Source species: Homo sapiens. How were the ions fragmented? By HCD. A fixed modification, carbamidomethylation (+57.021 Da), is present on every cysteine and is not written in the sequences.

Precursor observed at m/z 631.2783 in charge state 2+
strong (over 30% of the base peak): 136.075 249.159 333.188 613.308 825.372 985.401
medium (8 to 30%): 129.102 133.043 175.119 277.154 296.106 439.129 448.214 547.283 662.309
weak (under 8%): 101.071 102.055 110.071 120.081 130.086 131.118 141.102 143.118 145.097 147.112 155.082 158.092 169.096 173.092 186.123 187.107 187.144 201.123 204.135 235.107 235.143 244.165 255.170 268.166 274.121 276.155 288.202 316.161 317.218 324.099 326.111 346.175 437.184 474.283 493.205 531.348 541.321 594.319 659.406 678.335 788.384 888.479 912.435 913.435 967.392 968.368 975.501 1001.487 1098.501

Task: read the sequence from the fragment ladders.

Charge 2+ and m/z 631.2783 put the neutral mass of the precursor at 1260.542 Da.

The y series goes from the C-terminus, and its starting value is water plus a proton (19.018):
y1 175.119: +156.101 = R
y3 333.188: +158.069 = a gap that fits A + S, or G + T (order open)
y4 448.214: +115.026 = D
y5 547.283: +99.069 = V
y6 662.309: +115.026 = D
y7 825.372: +163.063 = Y
y8 985.401: +160.029 = C(+57.02)
What remains between the final y ion and the whole peptide (MH+)? 276.15 = a gap that fits L/I + Y (order open)

b fragments, read from the N-terminus, starting with one proton (1.007):
b2 277.154: +276.147 = a gap that fits L/I + Y (order open)
b3 437.184: +160.030 = C(+57.02)

Reading, N- to C-terminus: [276.147]CYDVD[158.069]R (unresolved stretches are given as masses).

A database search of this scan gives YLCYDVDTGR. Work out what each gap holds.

276.147 = YL (calculated 276.147)
158.069 = TG (calculated 158.069)
Calculated mass 1260.544 Da; observed 1260.542 Da.

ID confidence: confident
Peak identities: 133.04 (C(cam) immonium) | 136.08 (Y immonium) | 158.09 (y1-NH3) | 175.12 (y1) | 249.16 (a2) | 274.12 (internal LC) | 277.15 (b2) | 296.11 (internal CY-CO) | 316.16 (y3-NH3) | 324.10 (internal CY) | 333.19 (y3) | 437.18 (b3) | 439.13 (internal CYD) | 448.21 (y4) | 493.21 (y8²⁺) | 547.28 (y5) | 662.31 (y6) | 825.37 (y7) | 967.39 (y8-H2O) | 968.37 (y8-NH3) | 985.40 (y8)